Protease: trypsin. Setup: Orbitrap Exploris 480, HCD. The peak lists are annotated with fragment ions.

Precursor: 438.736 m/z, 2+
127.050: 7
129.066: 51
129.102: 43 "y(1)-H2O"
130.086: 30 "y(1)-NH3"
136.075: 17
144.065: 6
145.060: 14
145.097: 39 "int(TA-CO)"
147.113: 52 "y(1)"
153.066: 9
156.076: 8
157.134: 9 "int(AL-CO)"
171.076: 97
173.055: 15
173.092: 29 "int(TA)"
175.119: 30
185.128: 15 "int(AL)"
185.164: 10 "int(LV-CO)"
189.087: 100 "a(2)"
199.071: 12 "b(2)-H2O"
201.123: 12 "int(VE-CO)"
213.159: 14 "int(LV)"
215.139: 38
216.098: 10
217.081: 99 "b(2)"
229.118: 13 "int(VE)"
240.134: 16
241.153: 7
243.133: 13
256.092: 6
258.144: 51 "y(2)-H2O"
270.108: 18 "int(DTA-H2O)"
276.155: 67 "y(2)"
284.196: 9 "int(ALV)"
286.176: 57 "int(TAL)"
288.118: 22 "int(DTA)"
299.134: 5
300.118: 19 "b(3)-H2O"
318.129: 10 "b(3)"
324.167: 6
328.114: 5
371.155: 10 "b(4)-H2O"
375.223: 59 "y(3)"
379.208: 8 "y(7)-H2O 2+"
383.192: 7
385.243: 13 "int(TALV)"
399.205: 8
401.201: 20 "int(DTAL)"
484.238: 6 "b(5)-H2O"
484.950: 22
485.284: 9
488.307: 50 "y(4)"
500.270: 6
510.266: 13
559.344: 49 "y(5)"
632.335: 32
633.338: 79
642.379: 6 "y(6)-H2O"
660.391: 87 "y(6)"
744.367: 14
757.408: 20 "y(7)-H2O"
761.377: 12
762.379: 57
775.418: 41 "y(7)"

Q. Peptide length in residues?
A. Length: 8 residues.

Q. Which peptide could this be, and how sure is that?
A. TDTALVEK
P(correct): 99%
Not ruled out: none close

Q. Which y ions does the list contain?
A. y1, y2, y3, y4, y5, y6 and y7.

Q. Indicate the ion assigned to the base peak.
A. You are looking at a(2) at m/z 189.087, which corresponds to the first 2 residues (TD), charge 1+, minus CO.